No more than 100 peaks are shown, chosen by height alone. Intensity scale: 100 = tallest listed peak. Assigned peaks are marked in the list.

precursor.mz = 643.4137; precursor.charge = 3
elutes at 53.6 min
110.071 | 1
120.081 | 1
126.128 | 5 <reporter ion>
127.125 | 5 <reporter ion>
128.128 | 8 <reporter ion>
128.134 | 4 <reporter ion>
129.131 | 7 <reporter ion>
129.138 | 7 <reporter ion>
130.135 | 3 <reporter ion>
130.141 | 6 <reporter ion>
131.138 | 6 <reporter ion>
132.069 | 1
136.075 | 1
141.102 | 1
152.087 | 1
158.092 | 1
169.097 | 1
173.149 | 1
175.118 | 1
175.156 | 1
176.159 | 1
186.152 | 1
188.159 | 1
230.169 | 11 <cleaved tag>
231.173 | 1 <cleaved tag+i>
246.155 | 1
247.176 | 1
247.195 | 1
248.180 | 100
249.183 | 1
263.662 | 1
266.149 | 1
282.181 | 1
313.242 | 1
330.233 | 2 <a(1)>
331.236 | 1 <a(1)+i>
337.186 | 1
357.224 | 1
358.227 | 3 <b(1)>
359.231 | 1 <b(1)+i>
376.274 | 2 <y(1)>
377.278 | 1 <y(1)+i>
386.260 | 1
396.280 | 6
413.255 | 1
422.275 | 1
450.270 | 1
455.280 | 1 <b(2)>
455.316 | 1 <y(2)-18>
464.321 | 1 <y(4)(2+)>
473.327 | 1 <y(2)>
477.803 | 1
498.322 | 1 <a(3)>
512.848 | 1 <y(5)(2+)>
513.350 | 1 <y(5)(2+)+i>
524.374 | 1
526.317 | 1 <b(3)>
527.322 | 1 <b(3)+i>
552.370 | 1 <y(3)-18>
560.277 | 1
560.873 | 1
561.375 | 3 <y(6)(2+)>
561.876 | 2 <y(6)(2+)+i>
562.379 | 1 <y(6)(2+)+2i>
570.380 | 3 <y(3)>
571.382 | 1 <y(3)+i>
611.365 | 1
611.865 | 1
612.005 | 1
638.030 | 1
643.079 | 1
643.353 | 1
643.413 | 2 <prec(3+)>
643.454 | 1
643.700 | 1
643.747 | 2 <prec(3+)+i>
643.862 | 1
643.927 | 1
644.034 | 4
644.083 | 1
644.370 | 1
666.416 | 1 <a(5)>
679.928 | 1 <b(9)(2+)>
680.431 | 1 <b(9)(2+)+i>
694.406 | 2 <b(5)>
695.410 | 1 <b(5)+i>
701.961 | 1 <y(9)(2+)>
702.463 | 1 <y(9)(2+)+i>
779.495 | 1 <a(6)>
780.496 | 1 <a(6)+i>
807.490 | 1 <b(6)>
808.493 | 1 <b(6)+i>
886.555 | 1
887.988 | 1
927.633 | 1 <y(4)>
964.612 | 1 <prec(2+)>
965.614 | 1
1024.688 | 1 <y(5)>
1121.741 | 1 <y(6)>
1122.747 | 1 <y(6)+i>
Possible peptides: {"[TMT6plex]-QPAPALPPK[TMT6plex]PPK[TMT6plex]": "90%"}
Calculated monoisotopic mass: 1927.2227 Da; Mass error: -1.8 ppm; Share of listed intensity explained: 44%; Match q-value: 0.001; Protein's organism: Mus musculus; Order not fixed by the main ion series: P4-A5

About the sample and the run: The sample is from Mus musculus. The sample: material: CD4+ T cell blasts; extract: streptavidin affinity purification; mixed: p110δ-AviTag vs control pull-down, unstimulated vs TCR-stimulated. Digestion of the proteins employed trypsin. Fragmentation was carried out by HCD, with Q Exactive Plus as the instrument.